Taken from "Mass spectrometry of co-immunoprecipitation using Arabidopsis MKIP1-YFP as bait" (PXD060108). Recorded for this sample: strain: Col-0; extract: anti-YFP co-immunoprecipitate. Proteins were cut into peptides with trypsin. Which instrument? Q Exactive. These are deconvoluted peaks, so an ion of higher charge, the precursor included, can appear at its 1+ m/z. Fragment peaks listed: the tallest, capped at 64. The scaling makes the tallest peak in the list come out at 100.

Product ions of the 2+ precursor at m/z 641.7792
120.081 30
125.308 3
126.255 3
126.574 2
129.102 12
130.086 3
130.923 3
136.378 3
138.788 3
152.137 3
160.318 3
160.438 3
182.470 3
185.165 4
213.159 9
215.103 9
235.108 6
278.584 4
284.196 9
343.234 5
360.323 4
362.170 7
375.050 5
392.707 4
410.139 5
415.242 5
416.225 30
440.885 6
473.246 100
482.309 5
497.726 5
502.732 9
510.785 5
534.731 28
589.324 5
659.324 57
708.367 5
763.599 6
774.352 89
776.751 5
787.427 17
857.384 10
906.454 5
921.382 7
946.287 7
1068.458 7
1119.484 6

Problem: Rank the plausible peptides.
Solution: VDFM[+15.9949]DWGPGSR, probability 99%

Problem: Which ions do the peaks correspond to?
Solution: 120.08 is imm F, 215.10 is b2, 362.17 is b3, 410.14 is internal-DFM[+15.9949], 416.23 is y4, 473.25 is y5, 502.73 is y9-CH4SO²⁺, 534.73 is y9²⁺, 659.32 is y6, 774.35 is y7, 857.38 is y8-CH4SO, 921.38 is y8, 1068.46 is y9, 1119.48 is y10-CH4SO

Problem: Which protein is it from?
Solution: 1,4-alpha-glucan-branching enzyme 3, chloroplastic/amyloplastic (SBE3, D2WL32), residues 130 to 140 (shared; other genes: 3).

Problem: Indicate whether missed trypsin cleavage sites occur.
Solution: No, none.

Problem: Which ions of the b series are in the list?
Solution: b2 and b3.